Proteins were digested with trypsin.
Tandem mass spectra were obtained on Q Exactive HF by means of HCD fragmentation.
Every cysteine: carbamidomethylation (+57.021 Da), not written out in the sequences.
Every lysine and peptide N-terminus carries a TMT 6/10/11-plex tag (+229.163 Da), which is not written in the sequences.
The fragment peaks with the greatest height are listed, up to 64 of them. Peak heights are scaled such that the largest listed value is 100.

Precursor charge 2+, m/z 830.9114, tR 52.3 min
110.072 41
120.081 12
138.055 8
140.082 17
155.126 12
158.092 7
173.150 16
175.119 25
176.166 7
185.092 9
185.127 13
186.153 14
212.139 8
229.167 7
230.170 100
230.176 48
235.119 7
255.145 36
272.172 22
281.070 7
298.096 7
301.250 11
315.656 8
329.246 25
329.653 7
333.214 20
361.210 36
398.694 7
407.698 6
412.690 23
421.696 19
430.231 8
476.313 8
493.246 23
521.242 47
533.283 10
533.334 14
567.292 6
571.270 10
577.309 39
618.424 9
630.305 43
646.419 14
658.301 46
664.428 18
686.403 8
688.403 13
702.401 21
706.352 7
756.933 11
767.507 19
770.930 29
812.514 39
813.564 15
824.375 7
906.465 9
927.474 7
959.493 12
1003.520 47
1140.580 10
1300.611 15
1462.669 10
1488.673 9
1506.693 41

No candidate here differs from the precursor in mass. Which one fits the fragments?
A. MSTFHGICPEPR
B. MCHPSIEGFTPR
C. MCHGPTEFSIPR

Best fit: B
Matched b and y ions stand at 6 for A, 12 for B and 8 for C.

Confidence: almost certain, 99%
Interpreted peaks: {"y1": 175.119, "y2": 272.172, "y5": 577.309, "y6": 706.352, "y8": 906.465, "y9": 1003.520, "y10": 1140.580, "y11": 1300.611, "b1": 361.210, "b2": 521.242, "b3": 658.301, "b8++": 571.270, "y1-NH3": 158.092, "y2-NH3": 255.145, "b5-H2O": 824.375, "a1": 333.214, "a2": 493.246, "a3": 630.305, "PS internal": 185.092, "HP internal": 235.119, "CH internal": 298.096, "imm H": 110.072, "imm F": 120.081, "whole tag": 230.170}